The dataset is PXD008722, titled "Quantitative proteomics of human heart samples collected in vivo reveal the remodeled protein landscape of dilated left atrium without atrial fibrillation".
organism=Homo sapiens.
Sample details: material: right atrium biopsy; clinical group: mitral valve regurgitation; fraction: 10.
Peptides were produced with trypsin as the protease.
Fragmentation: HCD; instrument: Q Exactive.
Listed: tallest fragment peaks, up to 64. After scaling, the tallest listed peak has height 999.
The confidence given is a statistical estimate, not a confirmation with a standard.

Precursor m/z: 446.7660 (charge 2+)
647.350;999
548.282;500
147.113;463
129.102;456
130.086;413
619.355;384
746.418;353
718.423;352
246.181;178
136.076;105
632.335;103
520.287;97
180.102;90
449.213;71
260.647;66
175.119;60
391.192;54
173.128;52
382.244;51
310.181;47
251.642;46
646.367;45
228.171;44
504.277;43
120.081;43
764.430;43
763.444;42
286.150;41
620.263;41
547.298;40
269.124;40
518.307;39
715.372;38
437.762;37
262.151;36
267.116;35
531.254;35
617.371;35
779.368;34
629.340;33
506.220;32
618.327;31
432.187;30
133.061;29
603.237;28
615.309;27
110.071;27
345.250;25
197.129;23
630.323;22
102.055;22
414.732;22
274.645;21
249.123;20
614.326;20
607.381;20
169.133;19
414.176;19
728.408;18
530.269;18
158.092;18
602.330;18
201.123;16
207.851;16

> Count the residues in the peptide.
Its length is 7 residues.

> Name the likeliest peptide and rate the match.
ERYVVVK (secure, 99%)

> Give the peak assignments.
102.055 is a1; 129.102 is y1-H2O; 130.086 is y1-NH3; 136.076 is immonium Y; 147.113 is y1; 228.171 is y2-H2O; 246.181 is y2; 269.124 is b2-NH3; 274.645 is b4++; 286.150 is b2; 345.250 is y3; 382.244 is y6++; 432.187 is b3-NH3; 437.762 is prec-H2O++; 449.213 is b3; 518.307 is int. RYVV; 520.287 is a4; 530.269 is b4-H2O; 531.254 is b4-NH3; 548.282 is b4; 607.381 is y5; 619.355 is a5; 629.340 is b5-H2O; 630.323 is b5-NH3; 647.350 is b5; 718.423 is a6; 728.408 is b6-H2O; 746.418 is b6

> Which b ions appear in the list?
b2, b3, b4, b5 and b6.

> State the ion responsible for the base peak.
m/z 647.350 is assigned as b5, that is, the first 5 residues (ERYVV), charge 1+.